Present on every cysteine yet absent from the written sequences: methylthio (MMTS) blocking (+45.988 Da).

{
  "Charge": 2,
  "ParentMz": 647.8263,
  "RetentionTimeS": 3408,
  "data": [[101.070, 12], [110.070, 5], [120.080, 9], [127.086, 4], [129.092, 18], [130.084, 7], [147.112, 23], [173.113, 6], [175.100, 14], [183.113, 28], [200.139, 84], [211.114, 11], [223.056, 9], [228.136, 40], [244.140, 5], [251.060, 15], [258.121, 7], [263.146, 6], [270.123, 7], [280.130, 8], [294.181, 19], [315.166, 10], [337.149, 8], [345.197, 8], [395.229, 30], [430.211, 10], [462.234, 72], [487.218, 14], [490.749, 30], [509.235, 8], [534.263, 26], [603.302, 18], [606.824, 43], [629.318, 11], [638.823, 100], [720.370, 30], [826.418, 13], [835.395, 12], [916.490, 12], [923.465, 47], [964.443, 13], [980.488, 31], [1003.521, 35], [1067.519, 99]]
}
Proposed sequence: QVSGPGM(+15.99)QVTFK, probability 99%
Mods: oxidation on M7
Molecular formula: C56H91N15O18S
Precursor mass error: -0.5 ppm
Species: Heligmosomoides polygyrus
Peaks accounted for: a1 101.07 | Imm-F 120.08 | y1 147.11 | a2 200.14 | b2 228.14 | y2 294.18 | b3 315.17 | y3 395.23 | y8^2+ 462.23 | y9^2+ 490.75 | b6-NH3 509.24 | y10^2+ 534.26 | prec-H2O^2+ 638.82 | y7 826.42 | y9-CH4SO 916.49 | y8 923.47 | y9 980.49 | y10-CH4SO 1003.52 | y10 1067.52

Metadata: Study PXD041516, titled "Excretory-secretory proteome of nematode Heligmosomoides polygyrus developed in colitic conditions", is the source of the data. The analysed material came from Heligmosomoides polygyrus bakeri. The proteins had been digested by trypsin. Tandem mass spectra were obtained on LTQ Orbitrap Elite.